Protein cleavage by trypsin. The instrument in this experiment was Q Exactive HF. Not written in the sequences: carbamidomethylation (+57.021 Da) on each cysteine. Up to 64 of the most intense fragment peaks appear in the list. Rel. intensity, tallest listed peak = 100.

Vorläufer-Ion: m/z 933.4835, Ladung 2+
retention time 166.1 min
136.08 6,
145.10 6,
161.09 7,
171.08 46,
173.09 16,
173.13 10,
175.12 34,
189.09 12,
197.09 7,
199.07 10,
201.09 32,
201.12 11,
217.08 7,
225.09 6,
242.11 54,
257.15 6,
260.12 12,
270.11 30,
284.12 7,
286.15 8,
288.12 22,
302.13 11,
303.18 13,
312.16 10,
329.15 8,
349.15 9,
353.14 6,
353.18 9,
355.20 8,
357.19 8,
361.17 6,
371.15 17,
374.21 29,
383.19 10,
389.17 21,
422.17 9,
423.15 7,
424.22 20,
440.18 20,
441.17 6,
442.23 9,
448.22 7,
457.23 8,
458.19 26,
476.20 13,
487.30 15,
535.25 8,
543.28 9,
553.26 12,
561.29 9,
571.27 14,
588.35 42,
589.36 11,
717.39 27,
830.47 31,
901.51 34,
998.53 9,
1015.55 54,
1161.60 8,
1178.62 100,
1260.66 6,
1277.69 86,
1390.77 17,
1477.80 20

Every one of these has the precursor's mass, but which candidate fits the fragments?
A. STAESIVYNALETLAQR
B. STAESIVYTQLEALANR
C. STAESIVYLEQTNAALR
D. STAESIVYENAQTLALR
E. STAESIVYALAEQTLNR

Candidate A: STAESIVYNALETLAQR. Matched b and y ion counts: 17 for A, 10 for B, 10 for C, 10 for D and 10 for E.

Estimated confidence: secure
Peak labels: 136.08 = immonium Y, 145.10 = TA-CO internal, 161.09 = a2, 171.08 = b2-H2O, 173.09 = TA internal, 173.13 = SI-CO internal, 175.12 = y1, 189.09 = b2, 199.07 = ES-H2O internal, 201.09 = AE internal, 201.12 = SI internal, 217.08 = ES internal, 242.11 = b3-H2O, 260.12 = b3, 270.11 = AES-H2O internal, 284.12 = TAE-H2O internal, 286.15 = y2-NH3, 288.12 = AES internal, 302.13 = TAE internal, 303.18 = y2, 349.15 = YNA internal, 357.19 = y3-NH3, 361.17 = a4, 371.15 = b4-H2O, 374.21 = y3, 389.17 = b4, 448.22 = VYNA internal, 458.19 = b5-H2O, 476.20 = b5, 487.30 = y4, 588.35 = y5, 717.39 = y6, 830.47 = y7, 901.51 = y8, 998.53 = y9-NH3, 1015.55 = y9, 1161.60 = y10-NH3, 1178.62 = y10, 1260.66 = y11-NH3, 1277.69 = y11, 1390.77 = y12, 1477.80 = y13